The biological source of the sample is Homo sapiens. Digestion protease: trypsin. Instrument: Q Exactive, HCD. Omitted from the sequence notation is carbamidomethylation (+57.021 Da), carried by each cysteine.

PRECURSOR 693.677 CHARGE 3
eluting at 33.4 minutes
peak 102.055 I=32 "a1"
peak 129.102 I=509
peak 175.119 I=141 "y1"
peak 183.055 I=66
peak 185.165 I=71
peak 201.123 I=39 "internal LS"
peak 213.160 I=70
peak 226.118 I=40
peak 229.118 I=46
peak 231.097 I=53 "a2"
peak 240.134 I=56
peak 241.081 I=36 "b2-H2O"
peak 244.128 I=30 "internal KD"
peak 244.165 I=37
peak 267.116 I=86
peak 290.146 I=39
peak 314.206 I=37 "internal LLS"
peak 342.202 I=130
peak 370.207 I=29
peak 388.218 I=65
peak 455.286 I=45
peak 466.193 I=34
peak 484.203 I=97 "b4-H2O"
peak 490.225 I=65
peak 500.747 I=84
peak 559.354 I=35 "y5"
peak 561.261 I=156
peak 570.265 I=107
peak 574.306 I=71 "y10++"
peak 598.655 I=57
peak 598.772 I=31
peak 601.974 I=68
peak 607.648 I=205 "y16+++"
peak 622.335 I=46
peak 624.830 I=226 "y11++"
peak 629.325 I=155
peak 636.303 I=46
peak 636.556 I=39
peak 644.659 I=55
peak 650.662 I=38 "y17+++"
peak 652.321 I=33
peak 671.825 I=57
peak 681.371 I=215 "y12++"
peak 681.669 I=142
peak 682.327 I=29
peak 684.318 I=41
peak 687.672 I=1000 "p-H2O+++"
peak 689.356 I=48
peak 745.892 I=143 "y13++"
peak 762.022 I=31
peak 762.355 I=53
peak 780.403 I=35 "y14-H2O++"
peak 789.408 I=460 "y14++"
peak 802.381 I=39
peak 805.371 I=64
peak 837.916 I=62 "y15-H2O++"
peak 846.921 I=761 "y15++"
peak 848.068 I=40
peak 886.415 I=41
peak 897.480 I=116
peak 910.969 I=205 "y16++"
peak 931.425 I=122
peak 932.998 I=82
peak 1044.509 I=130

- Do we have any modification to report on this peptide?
  No reportable modification.

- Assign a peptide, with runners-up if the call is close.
  EEKDSEITSTRDELLSAR [almost certain]